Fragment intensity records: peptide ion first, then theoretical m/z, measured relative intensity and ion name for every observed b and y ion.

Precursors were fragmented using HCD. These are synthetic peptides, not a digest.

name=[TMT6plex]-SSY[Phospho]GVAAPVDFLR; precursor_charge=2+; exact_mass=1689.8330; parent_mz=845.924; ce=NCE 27
| mz | I(rel) | Annotation |
| ----- | ----- | ----- |
| 175.119 | 280 | y1 |
| 288.203 | 50 | y2 |
| 317.202 | 240 | b1 |
| 404.234 | 50 | b2 |
| 435.271 | 999 | y3 |
| 550.298 | 90 | y4 |
| 647.264 | 50 | b3 |
| 746.420 | 559 | y6 |
| 803.354 | 210 | b5 |
| 817.457 | 290 | y7 |
| 874.391 | 310 | b6 |
| 888.494 | 200 | y8 |
| 945.428 | 739 | b7 |
| 1044.584 | 40 | y10 |
| 1141.549 | 70 | b9 |
| 1256.576 | 440 | b10 |
| 1287.613 | 50 | y11 |
| 1374.645 | 100 | y12 |
| 1403.645 | 50 | b11 |
| 1516.729 | 110 | b12 |

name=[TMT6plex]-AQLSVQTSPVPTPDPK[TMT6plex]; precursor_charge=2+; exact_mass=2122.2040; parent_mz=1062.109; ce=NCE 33
| mz | I(rel) | Annotation |
| ----- | ----- | ----- |
| 301.207 | 30 | b1 |
| 376.276 | 30 | y1 |
| 429.266 | 70 | b2 |
| 473.328 | 999 | y2 |
| 542.350 | 60 | b3 |
| 629.382 | 90 | b4 |
| 685.408 | 100 | y4 |
| 728.450 | 80 | b5 |
| 856.509 | 90 | b6 |
| 883.509 | 140 | y6 |
| 957.557 | 70 | b7 |
| 1044.589 | 90 | b8 |
| 1079.630 | 40 | y8 |
| 1166.662 | 10 | y9 |
| 1240.710 | 70 | b10 |
| 1438.810 | 10 | b12 |
| 1650.890 | 30 | b14 |

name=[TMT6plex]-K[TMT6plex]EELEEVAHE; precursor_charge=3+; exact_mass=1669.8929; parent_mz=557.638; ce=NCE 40
| mz | I(rel) | Annotation |
| ----- | ----- | ----- |
| 148.060 | 20 | y1 |
| 285.119 | 230 | y2 |
| 294.218 | 10 | b1^2+ |
| 356.156 | 30 | y3 |
| 358.739 | 40 | b2^2+ |
| 423.260 | 180 | b3^2+ |
| 479.802 | 130 | b4^2+ |
| 544.324 | 509 | b5^2+ |
| 608.845 | 999 | b6^2+ |
| 658.379 | 190 | b7^2+ |
| 693.898 | 60 | b8^2+ |
| 845.513 | 20 | b3 |
| 958.597 | 10 | b4 |
| 1087.640 | 30 | b5 |
| 1216.682 | 40 | b6 |

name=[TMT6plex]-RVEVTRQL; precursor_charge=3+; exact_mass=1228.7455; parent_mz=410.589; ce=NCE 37
| mz | I(rel) | Annotation |
| ----- | ----- | ----- |
| 132.102 | 280 | y1 |
| 193.639 | 370 | b1^2+ |
| 260.160 | 70 | y2 |
| 307.695 | 999 | b3^2+ |
| 357.229 | 380 | b4^2+ |
| 407.753 | 559 | b5^2+ |
| 416.262 | 719 | y3 |
| 485.803 | 460 | b6^2+ |
| 517.309 | 799 | y4 |
| 616.378 | 509 | y5 |
| 713.451 | 60 | b4 |
| 745.420 | 260 | y6 |
| 814.498 | 80 | b5 |
| 844.489 | 230 | y7 |

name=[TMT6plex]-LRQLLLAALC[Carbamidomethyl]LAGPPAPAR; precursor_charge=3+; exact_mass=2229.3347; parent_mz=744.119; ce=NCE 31
| mz | I(rel) | Annotation |
| ----- | ----- | ----- |
| 175.119 | 90 | y1 |
| 304.679 | 310 | y6^2+ |
| 343.209 | 110 | y3 |
| 343.254 | 40 | b1 |
| 427.295 | 70 | b5^2+ |
| 483.837 | 170 | b6^2+ |
| 511.299 | 230 | y5 |
| 519.355 | 330 | b7^2+ |
| 554.874 | 709 | b8^2+ |
| 608.352 | 689 | y6 |
| 611.416 | 699 | b9^2+ |
| 665.373 | 999 | y7 |
| 691.431 | 849 | b10^2+ |
| 736.410 | 669 | y8 |
| 747.973 | 679 | b11^2+ |
| 783.492 | 569 | b12^2+ |
| 812.003 | 529 | b13^2+ |
| 849.494 | 430 | y9 |
| 944.574 | 170 | b16^2+ |
| 1009.525 | 460 | y10 |
| 1108.740 | 170 | b8 |
| 1122.609 | 140 | y11 |
| 1221.824 | 130 | b9 |
| 1264.683 | 70 | y13 |

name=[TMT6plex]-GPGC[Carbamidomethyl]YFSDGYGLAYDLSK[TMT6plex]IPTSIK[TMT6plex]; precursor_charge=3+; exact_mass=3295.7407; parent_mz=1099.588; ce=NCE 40
| mz | I(rel) | Annotation |
| ----- | ----- | ----- |
| 287.192 | 210 | b1 |
| 376.276 | 559 | y1 |
| 441.266 | 90 | b3 |
| 489.360 | 110 | y2 |
| 576.392 | 200 | y3 |
| 601.297 | 200 | b4 |
| 622.921 | 50 | y7^2+ |
| 666.437 | 40 | y8^2+ |
| 677.440 | 110 | y4 |
| 722.979 | 80 | y9^2+ |
| 764.360 | 190 | b5 |
| 774.492 | 999 | y5 |
| 887.576 | 200 | y6 |
| 897.542 | 50 | y12^2+ |
| 911.428 | 130 | b6 |
| 998.460 | 80 | b7 |
| 1113.487 | 360 | b8 |
| 1170.509 | 180 | b9 |
| 1205.593 | 40 | b18^2+ |
| 1331.866 | 30 | y8 |
| 1333.572 | 50 | b10 |
| 1390.594 | 110 | b11 |
| 1503.678 | 50 | b12 |

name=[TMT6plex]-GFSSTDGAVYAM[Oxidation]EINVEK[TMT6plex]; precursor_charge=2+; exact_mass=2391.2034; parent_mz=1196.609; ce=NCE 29
| mz | I(rel) | Annotation |
| ----- | ----- | ----- |
| 287.192 | 40 | b1 |
| 376.276 | 480 | y1 |
| 434.260 | 100 | b2 |
| 505.318 | 300 | y2 |
| 521.292 | 110 | b3 |
| 604.387 | 130 | y3 |
| 608.324 | 90 | b4 |
| 709.372 | 90 | b5 |
| 718.430 | 270 | y4 |
| 824.399 | 999 | b6 |
| 831.514 | 140 | y5 |
| 881.420 | 80 | b7 |
| 952.457 | 340 | b8 |
| 960.556 | 140 | y6 |
| 1051.526 | 480 | b9 |
| 1107.592 | 60 | y7 |
| 1178.629 | 250 | y8 |
| 1214.589 | 260 | b10 |
| 1285.626 | 170 | b11 |
| 1341.692 | 180 | y9 |
| 1432.662 | 40 | b12 |
| 1440.761 | 60 | y10 |
| 1561.704 | 60 | b13 |
| 1568.819 | 260 | y12 |
| 1674.788 | 40 | b14 |
| 1683.846 | 40 | y13 |

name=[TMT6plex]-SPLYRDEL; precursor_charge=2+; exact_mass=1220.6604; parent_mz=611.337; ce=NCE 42
| mz | I(rel) | Annotation |
| ----- | ----- | ----- |
| 132.102 | 110 | y1 |
| 317.202 | 729 | b1 |
| 414.255 | 40 | b2 |
| 423.755 | 150 | b5^2+ |
| 481.269 | 310 | b6^2+ |
| 527.339 | 999 | b3 |
| 532.273 | 150 | y4 |
| 545.790 | 120 | b7^2+ |
| 690.402 | 300 | b4 |
| 695.336 | 120 | y5 |
| 808.420 | 80 | y6 |
| 905.473 | 470 | y7 |

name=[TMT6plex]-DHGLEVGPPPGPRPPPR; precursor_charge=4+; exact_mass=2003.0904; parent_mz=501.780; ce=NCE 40
| mz | I(rel) | Annotation |
| ----- | ----- | ----- |
| 175.119 | 160 | y1 |
| 241.632 | 999 | b2^2+ |
| 270.142 | 889 | b3^2+ |
| 272.172 | 30 | y2 |
| 324.191 | 30 | y9^3+ |
| 326.684 | 260 | b4^2+ |
| 345.197 | 360 | b1 |
| 356.542 | 20 | y10^3+ |
| 360.219 | 20 | y6^2+ |
| 369.224 | 30 | y3 |
| 388.730 | 10 | y7^2+ |
| 391.206 | 370 | b5^2+ |
| 437.256 | 220 | y8^2+ |
| 440.740 | 20 | b6^2+ |
| 466.277 | 260 | y4 |
| 469.251 | 50 | b7^2+ |
| 482.256 | 240 | b2 |
| 485.783 | 500 | y9^2+ |
| 534.309 | 380 | y10^2+ |
| 539.278 | 979 | b3 |
| 562.820 | 939 | y11^2+ |
| 612.354 | 360 | y12^2+ |
| 652.362 | 170 | b4 |
| 676.875 | 170 | y13^2+ |
| 719.431 | 10 | y6 |
| 733.417 | 20 | y14^2+ |
| 776.453 | 10 | y7 |
| 781.404 | 150 | b5 |
| 873.505 | 80 | y8 |
| 880.473 | 10 | b6 |
| 937.494 | 20 | b7 |
| 970.558 | 60 | y9 |

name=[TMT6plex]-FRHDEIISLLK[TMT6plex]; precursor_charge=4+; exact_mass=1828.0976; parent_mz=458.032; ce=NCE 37
| mz | I(rel) | Annotation |
| ----- | ----- | ----- |
| 245.184 | 40 | y2^2+ |
| 335.703 | 20 | b3^2+ |
| 376.276 | 999 | y1 |
| 393.216 | 420 | b4^2+ |
| 409.894 | 20 | b8^3+ |
| 457.738 | 759 | b5^2+ |
| 489.360 | 509 | y2 |
| 514.280 | 460 | b6^2+ |
| 533.340 | 20 | b2 |
| 570.822 | 230 | b7^2+ |
| 602.444 | 50 | y3 |
| 614.338 | 300 | b8^2+ |
| 670.880 | 30 | b9^2+ |
| 689.476 | 50 | y4 |
| 785.426 | 20 | b4 |
| 914.468 | 70 | b5 |
| 1027.552 | 60 | b6 |

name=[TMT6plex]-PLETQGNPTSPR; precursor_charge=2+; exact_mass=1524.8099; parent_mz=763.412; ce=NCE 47
| mz | I(rel) | Annotation |
| ----- | ----- | ----- |
| 175.119 | 833 | y1 |
| 272.172 | 958 | y2 |
| 327.223 | 166 | b1 |
| 359.204 | 333 | y3 |
| 440.307 | 791 | b2 |
| 460.251 | 62 | y4 |
| 557.304 | 458 | y5 |
| 569.350 | 999 | b3 |
| 670.397 | 354 | b4 |
| 728.369 | 146 | y7 |
| 798.456 | 208 | b5 |
| 855.477 | 312 | b6 |
| 957.475 | 208 | y9 |
| 969.520 | 270 | b7 |
| 1086.517 | 62 | y10 |
| 1199.601 | 42 | y11 |

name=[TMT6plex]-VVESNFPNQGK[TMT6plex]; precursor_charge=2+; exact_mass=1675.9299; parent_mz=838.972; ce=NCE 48
| mz | I(rel) | Annotation |
| ----- | ----- | ----- |
| 329.239 | 999 | b1 |
| 376.276 | 130 | y1 |
| 428.307 | 340 | b2 |
| 433.297 | 210 | y2 |
| 557.350 | 320 | b3 |
| 561.356 | 90 | y3 |
| 644.382 | 180 | b4 |
| 675.399 | 50 | y4 |
| 758.425 | 190 | b5 |
| 772.451 | 130 | y5 |
| 905.493 | 10 | b6 |

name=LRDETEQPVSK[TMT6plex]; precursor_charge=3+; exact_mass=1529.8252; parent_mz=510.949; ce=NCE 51
| mz | I(rel) | Annotation |
| ----- | ----- | ----- |
| 270.192 | 120 | b2 |
| 376.276 | 240 | y1 |
| 385.219 | 220 | b3 |
| 463.308 | 999 | y2 |
| 514.262 | 230 | b4 |
| 562.376 | 210 | y3 |
| 615.310 | 130 | b5 |
| 659.429 | 120 | y4 |
| 744.352 | 220 | b6 |
| 872.411 | 60 | b7 |